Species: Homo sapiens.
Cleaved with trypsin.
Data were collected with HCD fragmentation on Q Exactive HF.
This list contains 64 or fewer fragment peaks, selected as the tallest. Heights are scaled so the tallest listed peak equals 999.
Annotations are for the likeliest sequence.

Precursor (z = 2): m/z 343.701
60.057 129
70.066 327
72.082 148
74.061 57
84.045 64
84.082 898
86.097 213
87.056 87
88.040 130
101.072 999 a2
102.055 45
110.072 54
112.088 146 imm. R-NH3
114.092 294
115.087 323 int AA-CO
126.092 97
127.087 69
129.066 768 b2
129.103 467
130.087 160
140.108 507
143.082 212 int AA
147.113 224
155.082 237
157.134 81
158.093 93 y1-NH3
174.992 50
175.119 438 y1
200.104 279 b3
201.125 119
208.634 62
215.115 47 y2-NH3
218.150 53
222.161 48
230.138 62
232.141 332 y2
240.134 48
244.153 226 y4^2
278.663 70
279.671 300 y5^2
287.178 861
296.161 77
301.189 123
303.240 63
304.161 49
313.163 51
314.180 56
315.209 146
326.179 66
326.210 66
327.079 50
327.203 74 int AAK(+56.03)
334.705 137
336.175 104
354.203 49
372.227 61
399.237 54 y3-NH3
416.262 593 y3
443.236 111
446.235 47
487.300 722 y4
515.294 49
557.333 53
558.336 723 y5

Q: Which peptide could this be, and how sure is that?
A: GAAAK(+56.03)GR
How sure: probable, 90%
Runners-up: none close